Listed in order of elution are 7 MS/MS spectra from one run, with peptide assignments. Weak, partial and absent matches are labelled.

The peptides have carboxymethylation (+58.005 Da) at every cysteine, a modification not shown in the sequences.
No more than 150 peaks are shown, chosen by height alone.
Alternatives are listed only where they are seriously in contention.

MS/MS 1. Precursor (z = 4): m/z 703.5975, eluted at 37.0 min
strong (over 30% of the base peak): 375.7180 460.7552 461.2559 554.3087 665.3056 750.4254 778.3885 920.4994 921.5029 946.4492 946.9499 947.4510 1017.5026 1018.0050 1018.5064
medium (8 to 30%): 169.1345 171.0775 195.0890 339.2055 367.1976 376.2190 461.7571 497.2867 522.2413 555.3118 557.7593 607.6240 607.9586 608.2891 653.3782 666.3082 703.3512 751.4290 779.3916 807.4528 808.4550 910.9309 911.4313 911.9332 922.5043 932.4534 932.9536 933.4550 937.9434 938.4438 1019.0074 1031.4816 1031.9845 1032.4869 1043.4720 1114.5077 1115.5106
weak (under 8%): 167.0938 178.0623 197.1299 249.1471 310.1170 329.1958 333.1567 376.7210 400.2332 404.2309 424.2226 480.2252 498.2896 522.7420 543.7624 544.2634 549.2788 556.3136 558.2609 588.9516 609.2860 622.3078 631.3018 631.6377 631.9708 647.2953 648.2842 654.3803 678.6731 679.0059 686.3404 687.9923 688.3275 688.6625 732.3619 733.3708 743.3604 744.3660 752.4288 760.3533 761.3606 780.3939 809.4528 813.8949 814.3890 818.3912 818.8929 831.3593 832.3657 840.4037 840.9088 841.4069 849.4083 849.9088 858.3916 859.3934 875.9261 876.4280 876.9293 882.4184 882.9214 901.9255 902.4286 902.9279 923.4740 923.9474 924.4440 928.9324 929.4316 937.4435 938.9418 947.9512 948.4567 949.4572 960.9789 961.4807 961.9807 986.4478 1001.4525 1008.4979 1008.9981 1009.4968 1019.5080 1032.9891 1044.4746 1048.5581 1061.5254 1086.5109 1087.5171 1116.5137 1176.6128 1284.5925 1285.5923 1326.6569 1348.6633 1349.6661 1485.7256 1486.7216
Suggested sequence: none found

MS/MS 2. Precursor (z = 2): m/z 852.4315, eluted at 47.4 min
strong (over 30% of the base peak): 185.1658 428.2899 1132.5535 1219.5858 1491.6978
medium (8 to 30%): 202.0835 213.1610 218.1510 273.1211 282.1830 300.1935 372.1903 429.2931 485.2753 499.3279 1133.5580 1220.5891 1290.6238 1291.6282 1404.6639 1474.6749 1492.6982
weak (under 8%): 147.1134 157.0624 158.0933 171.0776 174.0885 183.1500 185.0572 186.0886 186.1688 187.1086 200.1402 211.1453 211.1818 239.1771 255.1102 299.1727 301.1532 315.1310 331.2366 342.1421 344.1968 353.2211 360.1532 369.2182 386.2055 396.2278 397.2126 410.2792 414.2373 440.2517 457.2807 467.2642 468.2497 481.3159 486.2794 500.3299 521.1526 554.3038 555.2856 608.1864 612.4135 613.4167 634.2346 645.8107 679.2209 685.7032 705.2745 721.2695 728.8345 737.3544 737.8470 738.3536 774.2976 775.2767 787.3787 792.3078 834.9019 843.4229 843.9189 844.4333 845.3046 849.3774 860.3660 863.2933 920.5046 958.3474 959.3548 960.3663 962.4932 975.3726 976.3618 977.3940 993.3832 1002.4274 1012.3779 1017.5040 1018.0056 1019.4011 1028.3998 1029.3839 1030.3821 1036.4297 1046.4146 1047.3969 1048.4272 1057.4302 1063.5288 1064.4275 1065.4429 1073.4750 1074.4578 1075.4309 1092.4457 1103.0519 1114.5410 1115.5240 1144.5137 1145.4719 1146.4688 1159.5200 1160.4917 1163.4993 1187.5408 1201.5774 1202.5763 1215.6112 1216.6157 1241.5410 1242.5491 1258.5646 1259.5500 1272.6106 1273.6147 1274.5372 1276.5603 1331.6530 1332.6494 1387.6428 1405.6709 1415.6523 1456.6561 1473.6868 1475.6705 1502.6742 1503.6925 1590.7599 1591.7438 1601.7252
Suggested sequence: unassigned

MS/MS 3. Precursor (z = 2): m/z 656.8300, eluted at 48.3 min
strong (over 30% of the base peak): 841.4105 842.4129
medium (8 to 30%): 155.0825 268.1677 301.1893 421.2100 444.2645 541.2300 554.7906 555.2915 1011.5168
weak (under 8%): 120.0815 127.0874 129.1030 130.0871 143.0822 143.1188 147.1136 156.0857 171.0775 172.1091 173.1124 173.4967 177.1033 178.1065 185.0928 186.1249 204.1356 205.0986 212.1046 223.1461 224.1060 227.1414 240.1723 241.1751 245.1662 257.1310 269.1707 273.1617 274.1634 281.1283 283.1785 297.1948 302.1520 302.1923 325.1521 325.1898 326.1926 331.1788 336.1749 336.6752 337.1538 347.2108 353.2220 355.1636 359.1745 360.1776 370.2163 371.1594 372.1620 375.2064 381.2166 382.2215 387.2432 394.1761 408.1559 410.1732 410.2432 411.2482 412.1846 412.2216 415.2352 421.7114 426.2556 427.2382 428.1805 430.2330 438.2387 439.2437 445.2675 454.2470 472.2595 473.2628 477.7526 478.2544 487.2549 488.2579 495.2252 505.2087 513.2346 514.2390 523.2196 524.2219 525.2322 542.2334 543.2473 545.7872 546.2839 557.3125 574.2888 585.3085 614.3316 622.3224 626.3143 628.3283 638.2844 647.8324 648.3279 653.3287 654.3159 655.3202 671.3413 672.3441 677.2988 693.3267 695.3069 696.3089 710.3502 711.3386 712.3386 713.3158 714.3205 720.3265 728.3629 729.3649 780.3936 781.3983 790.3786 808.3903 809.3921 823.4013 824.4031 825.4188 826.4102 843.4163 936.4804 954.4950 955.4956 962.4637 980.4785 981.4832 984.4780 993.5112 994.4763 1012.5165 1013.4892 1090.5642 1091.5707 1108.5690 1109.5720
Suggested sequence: no reliable match

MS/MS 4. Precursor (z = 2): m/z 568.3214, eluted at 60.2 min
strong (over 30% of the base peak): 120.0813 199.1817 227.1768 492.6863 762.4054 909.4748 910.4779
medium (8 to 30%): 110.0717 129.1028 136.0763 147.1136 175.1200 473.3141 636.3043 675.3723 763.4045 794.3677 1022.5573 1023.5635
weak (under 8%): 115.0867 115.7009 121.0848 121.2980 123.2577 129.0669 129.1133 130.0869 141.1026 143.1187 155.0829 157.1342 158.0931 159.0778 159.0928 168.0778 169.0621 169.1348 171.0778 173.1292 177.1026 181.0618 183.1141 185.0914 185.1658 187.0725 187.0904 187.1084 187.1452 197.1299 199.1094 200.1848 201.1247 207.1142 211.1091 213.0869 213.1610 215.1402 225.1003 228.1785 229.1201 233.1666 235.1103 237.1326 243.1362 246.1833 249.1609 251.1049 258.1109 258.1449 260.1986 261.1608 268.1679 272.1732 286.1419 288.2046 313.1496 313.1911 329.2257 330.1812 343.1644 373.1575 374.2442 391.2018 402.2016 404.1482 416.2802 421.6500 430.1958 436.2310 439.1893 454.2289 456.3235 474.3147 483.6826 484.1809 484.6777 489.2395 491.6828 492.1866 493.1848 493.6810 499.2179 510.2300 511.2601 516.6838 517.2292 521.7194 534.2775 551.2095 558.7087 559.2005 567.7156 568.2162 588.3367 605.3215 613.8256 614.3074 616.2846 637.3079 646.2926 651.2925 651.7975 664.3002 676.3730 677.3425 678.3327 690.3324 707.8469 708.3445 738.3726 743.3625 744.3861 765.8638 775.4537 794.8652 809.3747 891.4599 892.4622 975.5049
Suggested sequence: no peptide assigned

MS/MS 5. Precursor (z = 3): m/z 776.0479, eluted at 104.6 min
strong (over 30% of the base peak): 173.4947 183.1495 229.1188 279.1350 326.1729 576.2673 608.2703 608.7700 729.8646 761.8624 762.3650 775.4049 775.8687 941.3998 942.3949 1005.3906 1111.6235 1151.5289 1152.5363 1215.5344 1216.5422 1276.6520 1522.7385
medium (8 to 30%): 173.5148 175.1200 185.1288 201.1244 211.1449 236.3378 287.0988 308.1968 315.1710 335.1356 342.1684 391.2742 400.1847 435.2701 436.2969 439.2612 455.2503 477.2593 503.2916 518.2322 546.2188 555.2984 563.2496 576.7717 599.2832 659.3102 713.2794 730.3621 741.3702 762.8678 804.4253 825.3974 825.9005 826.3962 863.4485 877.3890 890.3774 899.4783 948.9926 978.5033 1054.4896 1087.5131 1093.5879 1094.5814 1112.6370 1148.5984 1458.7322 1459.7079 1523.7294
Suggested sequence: LDGNYLKPPIPLDLM[Oxidation]M[Oxidation]CFR
Chance of being right: 90%
Alternative assignments: nothing close
Matched peaks: y1 175.12, a2 201.12, b2 229.12, int DGN 287.10, int PPI 308.20, int PLD 326.17, int GNY 335.14, b4 400.18, int LKPP 436.30, int IPLD 439.26, b5-NH3 546.22, b5 563.25, y9-CH4SO^2 576.27, y9-CH4SO^2 isotope 576.77, y9^2 608.27, y9^2 isotope 608.77, b6-NH3 659.31, y5-CH4SO 713.28, y12-CH4SO^2 729.86, y12-CH4SO^2 isotope 730.36, y12^2 761.86, y12^2 isotope 762.37, y12^2 2nd isotope 762.87, b7 804.43, y7 1005.39, b10 1111.62, y9-CH4SO 1151.53, y9-CH4SO isotope 1152.54, y9 1215.53, y9 isotope 1216.54

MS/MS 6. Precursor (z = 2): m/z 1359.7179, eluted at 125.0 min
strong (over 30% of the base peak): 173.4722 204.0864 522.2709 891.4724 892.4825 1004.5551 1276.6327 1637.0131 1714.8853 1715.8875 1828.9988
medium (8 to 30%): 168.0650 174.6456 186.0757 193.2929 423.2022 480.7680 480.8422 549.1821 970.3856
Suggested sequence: DAVHVLQQLPLLDAMQESSQGVLAR
Chance of being right: 60%
Alternative assignments: anything else [40%]
Matched peaks: b4 423.20, b5 522.27, b8 891.47, b8 isotope 892.48, b9 1004.56, y12 1276.63, y16 1714.89, y16 isotope 1715.89

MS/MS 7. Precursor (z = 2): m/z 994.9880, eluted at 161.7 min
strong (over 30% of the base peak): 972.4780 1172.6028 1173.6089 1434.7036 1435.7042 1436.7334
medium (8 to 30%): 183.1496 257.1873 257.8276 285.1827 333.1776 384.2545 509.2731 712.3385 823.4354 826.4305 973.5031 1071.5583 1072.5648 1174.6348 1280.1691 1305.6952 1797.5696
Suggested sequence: none found

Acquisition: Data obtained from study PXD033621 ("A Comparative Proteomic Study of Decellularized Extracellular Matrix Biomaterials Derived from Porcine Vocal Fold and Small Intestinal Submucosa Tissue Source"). Species sampled: Sus scrofa. Experimental condition: material: vocal fold; treatment: decellularized. Proteolytic enzyme: trypsin. For these measurements the instrument was Orbitrap Fusion.